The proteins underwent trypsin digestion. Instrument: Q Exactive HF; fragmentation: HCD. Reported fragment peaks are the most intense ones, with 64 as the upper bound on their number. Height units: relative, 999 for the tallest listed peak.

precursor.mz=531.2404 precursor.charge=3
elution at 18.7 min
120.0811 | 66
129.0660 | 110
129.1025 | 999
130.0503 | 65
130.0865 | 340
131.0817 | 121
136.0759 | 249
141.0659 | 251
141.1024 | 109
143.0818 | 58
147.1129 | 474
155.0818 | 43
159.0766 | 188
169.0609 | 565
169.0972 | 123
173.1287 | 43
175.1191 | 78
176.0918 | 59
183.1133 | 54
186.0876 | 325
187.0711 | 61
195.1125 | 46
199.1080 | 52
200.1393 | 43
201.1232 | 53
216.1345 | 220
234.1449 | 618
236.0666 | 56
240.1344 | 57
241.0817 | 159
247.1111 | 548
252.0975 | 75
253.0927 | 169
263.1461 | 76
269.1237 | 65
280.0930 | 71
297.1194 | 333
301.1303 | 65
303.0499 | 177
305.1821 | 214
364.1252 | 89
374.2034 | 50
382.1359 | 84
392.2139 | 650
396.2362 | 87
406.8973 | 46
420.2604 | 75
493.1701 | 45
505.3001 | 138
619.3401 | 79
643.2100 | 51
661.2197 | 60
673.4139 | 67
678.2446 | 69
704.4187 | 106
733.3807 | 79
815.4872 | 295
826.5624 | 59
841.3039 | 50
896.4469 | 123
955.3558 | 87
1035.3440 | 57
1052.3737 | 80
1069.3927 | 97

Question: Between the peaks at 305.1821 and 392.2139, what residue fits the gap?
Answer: gap=87.0318; residue=serine (S); residue mass=87.0320

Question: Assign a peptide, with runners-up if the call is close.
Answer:
1) EGQEDHYNNLSASK (99%)

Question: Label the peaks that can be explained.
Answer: 129.1025 -> y1-H2O; 130.0865 -> y1-NH3; 136.0759 -> imm. Y; 147.1129 -> y1; 159.0766 -> a2; 169.0609 -> b2-H2O; 173.1287 -> int(LS-CO); 183.1133 -> int(LS-H2O); 186.0876 -> int(GQ); 187.0711 -> b2; 201.1232 -> int(LS); 216.1345 -> y2-H2O; 234.1449 -> y2; 253.0927 -> int(DH); 297.1194 -> b3-H2O; 301.1303 -> int(HY); 305.1821 -> y3; 364.1252 -> int(EDH-H2O); 374.2034 -> y4-H2O; 382.1359 -> int(EDH); 392.2139 -> y4; 505.3001 -> y5; 619.3401 -> y6; 678.2446 -> b6-H2O; 733.3807 -> y7; 841.3039 -> b7-H2O; 896.4469 -> y8; 955.3558 -> b8-H2O; 1069.3927 -> b9-H2O